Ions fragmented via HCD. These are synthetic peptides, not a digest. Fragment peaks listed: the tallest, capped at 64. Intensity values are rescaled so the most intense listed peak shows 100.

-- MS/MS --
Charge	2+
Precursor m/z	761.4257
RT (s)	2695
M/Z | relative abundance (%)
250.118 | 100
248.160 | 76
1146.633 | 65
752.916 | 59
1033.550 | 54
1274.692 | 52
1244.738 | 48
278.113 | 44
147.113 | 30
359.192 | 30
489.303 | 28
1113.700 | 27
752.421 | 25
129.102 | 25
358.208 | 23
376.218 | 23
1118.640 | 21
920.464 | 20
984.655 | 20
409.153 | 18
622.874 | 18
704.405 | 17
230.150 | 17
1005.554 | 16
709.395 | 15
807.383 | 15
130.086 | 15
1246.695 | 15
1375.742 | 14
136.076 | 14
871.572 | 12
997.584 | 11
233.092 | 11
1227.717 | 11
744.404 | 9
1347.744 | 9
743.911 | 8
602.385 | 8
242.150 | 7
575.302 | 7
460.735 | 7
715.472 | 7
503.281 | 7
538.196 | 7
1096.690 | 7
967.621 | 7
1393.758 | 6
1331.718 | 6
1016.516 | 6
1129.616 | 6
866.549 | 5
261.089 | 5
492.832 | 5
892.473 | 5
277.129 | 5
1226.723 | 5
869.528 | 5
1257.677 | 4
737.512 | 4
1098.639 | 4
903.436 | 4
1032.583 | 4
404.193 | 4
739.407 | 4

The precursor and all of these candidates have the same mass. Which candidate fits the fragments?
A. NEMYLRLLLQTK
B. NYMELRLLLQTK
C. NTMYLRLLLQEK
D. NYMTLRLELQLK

Answer B: NYMELRLLLQTK.

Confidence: 99%
Peak identities: 147.113 is y1+, 248.160 is y2+, 376.218 is y3+, 489.303 is y4+, 602.385 is y5+, 715.472 is y6+, 871.572 is y7+, 984.655 is y8+, 492.832 is y8++, 1113.700 is y9+, 1244.738 is y10+, 622.874 is y10++, 704.405 is y11++, 278.113 is b2+, 409.153 is b3+, 538.196 is b4+, 807.383 is b6+, 404.193 is b6++, 920.464 is b7+, 460.735 is b7++, 1033.550 is b8+, 1146.633 is b9+, 1274.692 is b10+, 1375.742 is b11+, 129.102 is y1-H2O+, 130.086 is y1-NH3+, 230.150 is y2-H2O+, 358.208 is y3-H2O+, 359.192 is y3-NH3+, 967.621 is y8-NH3+, 1226.723 is y10-H2O+, 1227.717 is y10-NH3+, 261.089 is b2-NH3+, 903.436 is b7-NH3+, 1016.516 is b8-NH3+, 1129.616 is b9-NH3+, 250.118 is a2+, 892.473 is a7+, 1005.554 is a8+, 1118.640 is a9+, 1246.695 is a10+, 1347.744 is a11+, 752.421 is precursor-H2O++, 752.916 is precursor-NH3++, 242.150 is LQ internal, 136.076 is immonium Y